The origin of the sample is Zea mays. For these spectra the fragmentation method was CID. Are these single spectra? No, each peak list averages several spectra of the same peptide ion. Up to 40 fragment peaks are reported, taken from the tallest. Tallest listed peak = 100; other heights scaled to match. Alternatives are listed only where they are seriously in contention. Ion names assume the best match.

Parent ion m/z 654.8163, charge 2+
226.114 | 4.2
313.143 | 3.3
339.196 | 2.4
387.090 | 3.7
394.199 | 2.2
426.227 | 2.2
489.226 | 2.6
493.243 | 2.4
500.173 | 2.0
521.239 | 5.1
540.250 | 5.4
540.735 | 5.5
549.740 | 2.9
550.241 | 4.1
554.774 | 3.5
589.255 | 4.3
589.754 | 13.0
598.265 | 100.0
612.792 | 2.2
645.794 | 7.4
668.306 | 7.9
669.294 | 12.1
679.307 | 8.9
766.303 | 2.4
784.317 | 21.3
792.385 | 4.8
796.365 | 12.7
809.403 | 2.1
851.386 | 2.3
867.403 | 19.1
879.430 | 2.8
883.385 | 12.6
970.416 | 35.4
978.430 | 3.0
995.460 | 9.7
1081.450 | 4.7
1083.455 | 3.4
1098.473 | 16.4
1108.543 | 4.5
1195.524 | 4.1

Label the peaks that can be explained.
[(540.250, "y(4)"), (669.294, "y(5) +E"), (784.317, "y(6) +D"), (883.385, "y(7) +V"), (970.416, "y(8) +S"), (1098.473, "y(9) +Q"), (549.740, "y(9)++"), (1195.524, "y(10) +P"), (598.265, "y(10)++"), (339.196, "b(3) +IPQ"), (426.227, "b(4) +S"), (766.303, "y(6)-H2O"), (1081.450, "y(9)-NH3"), (540.735, "y(9)-H2O++"), (589.255, "y(10)-H2O++"), (589.754, "y(10)-NH3++"), (226.114, "internal PQ"), (313.143, "internal PQS")]

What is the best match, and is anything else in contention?
1. IPQSVDESMFR, 0.99

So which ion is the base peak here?
m/z 598.265: y(10)++, the last 10 residues (PQSVDESMFR), charge 2+.

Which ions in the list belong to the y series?
y4, y5, y6, y7, y8, y9 and y10.